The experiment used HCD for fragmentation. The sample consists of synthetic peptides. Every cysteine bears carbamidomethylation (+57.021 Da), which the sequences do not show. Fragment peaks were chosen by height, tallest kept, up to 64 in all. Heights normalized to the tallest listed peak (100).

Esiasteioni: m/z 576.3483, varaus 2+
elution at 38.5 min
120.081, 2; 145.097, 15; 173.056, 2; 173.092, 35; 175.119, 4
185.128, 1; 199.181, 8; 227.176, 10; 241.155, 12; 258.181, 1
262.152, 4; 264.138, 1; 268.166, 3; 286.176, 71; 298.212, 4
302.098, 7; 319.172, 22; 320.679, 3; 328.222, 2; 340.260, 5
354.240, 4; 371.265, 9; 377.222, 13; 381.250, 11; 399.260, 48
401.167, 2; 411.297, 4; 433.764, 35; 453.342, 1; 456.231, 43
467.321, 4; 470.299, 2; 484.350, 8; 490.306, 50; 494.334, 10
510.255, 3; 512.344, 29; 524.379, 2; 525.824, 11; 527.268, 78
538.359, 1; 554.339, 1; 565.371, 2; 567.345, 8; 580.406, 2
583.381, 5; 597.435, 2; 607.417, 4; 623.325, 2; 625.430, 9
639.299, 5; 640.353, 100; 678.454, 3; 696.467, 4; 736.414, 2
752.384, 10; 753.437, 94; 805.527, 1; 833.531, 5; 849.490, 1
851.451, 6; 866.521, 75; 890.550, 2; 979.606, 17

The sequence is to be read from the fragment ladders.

Given a precursor m/z of 576.3483 and a charge of 2+, the neutral mass equals 1150.682 Da.

y series (read from the C-terminus; start 19.018, water plus a proton):
y1 175.119: +156.101 = R
y2 262.152: +87.033 = S
y3 319.172: +57.020 = G
y4 456.231: +137.059 = H
y5 527.268: +71.037 = A
y6 640.353: +113.085 = L/I
y7 753.437: +113.084 = L/I
y8 866.521: +113.084 = L/I
y9 979.606: +113.085 = L/I
Delta (MH+ - last y): 172.08 = maybe A + T; order not shown

Here is the b series, read from the N-terminus and starting from a proton (1.007):
b2 173.092: +172.085 = maybe A + T; order not shown
b3 286.176: +113.084 = L/I
b4 399.260: +113.084 = L/I
b5 512.344: +113.084 = L/I
b6 625.430: +113.086 = L/I
b7 696.467: +71.037 = A
b8 833.531: +137.064 = H
b9 890.550: +57.019 = G
From the end of the b ladder to the whole peptide (MH+, less water): 243.13 = maybe D + K, or R + S; order not shown

Result: [gap 172.085]LLLLAHGSR, incomplete where a mass is shown. L stands for leucine or isoleucine, which have the same mass.

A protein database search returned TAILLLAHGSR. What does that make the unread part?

- TA: calculated 172.085, observed 172.085
Its calculated mass is 1150.682 Da, and the precursor gives 1150.682.

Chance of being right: 0.99
Assigned peaks: 145.10 a2, 173.09 b2, 175.12 y1, 185.13 int AI, 199.18 int IL-CO, 227.18 int IL, 258.18 a3, 262.15 y2, 264.14 y5++, 268.17 b3-H2O, 286.18 b3, 298.21 int AIL, 319.17 y3, 320.68 y6++, 340.26 int ILL, 371.27 a4, 377.22 y7++, 381.25 b4-H2O, 399.26 b4, 411.30 int AILL, 433.76 y8++, 453.34 int ILLL, 456.23 y4, 484.35 a5, 490.31 y9++, 494.33 b5-H2O, 512.34 b5, 525.82 y10++, 527.27 y5, 567.35 p-H2O++, 597.44 a6, 607.42 b6-H2O, 623.33 y6-NH3, 625.43 b6, 640.35 y6, 678.45 b7-H2O, 696.47 b7, 736.41 y7-NH3, 753.44 y7, 805.53 a8, 833.53 b8, 849.49 y8-NH3, 866.52 y8, 890.55 b9, 979.61 y9